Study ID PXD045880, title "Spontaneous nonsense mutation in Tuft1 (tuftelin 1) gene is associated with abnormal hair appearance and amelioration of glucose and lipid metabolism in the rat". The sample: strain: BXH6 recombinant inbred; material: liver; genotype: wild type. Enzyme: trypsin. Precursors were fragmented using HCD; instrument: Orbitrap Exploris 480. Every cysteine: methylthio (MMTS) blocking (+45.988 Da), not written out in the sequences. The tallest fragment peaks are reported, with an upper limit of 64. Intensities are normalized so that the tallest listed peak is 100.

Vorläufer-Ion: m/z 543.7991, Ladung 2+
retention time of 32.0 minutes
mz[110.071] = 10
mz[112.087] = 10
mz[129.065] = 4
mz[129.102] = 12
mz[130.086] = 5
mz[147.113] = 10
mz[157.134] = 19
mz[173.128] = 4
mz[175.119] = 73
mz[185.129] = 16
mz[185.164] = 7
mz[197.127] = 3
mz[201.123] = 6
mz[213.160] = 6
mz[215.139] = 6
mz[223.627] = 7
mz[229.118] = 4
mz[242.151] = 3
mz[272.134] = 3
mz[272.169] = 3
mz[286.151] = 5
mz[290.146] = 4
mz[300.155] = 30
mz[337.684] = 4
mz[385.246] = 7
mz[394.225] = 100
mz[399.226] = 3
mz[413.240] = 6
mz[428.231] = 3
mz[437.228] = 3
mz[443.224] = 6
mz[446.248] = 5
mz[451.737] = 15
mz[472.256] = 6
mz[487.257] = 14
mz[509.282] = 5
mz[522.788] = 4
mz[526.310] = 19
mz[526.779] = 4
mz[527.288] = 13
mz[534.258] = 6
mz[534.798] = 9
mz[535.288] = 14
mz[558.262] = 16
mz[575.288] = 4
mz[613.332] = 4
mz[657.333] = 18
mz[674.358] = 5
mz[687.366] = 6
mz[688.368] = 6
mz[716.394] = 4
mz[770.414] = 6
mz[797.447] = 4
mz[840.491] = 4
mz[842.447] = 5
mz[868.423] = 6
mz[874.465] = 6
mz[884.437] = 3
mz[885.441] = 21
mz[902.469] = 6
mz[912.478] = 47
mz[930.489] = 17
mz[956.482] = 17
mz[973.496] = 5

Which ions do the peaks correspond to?
y1 +R: 175.12
y2 +D: 290.15
y3 +R: 446.25
y4 +E: 575.29
y5 +V: 674.36
y5²⁺: 337.68
y6²⁺ +L: 394.23
y7 +D: 902.47
y7²⁺: 451.74
y8²⁺ +A: 487.26
b2 +LA: 185.13
b3 +D: 300.16
b4 +L: 413.24
b7 +VER: 797.45
b7²⁺: 399.23
b8 +D: 912.48
y2-H2O: 272.13
y4-NH3: 558.26
y5-NH3: 657.33
y6-NH3: 770.41
y7-NH3: 885.44
y7-NH3²⁺: 443.22
y8-NH3: 956.48
a2: 157.13
a4: 385.25
precursor-H2O²⁺: 534.80
precursor-NH3²⁺: 535.29
int. LV-CO: 185.16
int. DL-CO: 201.12
int. LV: 213.16
int. DL: 229.12
int. ER: 286.15
imm. R-NH3: 112.09

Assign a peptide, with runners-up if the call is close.
1) LADLVERDR (prob. 99%)